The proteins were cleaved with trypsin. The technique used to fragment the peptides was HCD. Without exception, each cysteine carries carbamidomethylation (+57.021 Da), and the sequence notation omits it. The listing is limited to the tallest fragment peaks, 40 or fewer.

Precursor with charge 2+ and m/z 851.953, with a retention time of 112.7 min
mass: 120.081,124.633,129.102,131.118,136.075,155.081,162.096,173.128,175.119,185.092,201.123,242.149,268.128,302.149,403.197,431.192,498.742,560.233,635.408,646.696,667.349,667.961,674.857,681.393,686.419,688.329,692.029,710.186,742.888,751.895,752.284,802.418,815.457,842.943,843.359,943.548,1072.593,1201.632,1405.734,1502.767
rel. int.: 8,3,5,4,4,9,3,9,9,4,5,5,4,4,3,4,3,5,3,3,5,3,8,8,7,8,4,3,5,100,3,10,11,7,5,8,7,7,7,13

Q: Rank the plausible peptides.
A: VTPGFEEKEGELLVR
Est. probability: 0.99
Also possible: n/a

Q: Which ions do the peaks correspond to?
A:
y13^2+ 751.895
y13 1502.767
y7 815.457
y14^2+ 802.418
y1 175.119
int. PG 155.081
a2 173.128
y8 943.548
immonium F 120.081
y11^2+ 674.857
int. PGFEEK 688.329
y6 686.419
parent-18^2+ 842.943
y10 1201.632
y9 1072.593
y12 1405.734
int. PGFEE 560.233
y13-18^2+ 742.888
b2 201.123
int. PGF 302.149
int. PGFE 431.192
int. TPGF 403.197

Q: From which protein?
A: Malonate--CoA ligase ACSF3, mitochondrial (ACSF3, Q4G176), residues 414 to 428.